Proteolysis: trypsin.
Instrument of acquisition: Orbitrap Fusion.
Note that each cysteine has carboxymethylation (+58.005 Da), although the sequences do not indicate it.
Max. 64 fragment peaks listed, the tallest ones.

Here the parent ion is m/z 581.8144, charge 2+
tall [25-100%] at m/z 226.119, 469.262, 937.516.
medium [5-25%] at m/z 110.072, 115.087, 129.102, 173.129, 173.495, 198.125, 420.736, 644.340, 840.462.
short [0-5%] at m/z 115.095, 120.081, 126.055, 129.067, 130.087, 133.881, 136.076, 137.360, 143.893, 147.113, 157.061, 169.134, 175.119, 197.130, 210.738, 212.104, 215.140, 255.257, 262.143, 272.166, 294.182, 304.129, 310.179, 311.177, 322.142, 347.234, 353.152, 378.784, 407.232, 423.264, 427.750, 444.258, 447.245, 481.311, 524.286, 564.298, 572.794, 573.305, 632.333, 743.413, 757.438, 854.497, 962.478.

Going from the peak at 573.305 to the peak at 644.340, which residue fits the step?
The peaks are 71.035 apart, matching alanine (A) with residue mass 71.037.

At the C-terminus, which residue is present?
It is arginine (R).

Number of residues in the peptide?
It contains 11 residues.

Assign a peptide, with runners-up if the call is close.
PQPPVAEATPR
Est. probability: 99%

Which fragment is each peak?
  169.13 internal PV-CO
  175.12 y1
  197.13 internal PV
  198.13 a2
  226.12 b2
  294.18 internal PPV
  420.74 y8++
  444.26 y4
  469.26 y9++
  524.29 y10-H2O++
  573.31 y5
  644.34 y6
  743.41 y7
  840.46 y8
  937.52 y9

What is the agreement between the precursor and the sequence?
The m/z calculates to 581.8144, so the error is 0.0 ppm.

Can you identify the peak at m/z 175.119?
You are looking at y1 at m/z 175.119, which corresponds to the last residue (R), charge 1+.

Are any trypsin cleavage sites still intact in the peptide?
No.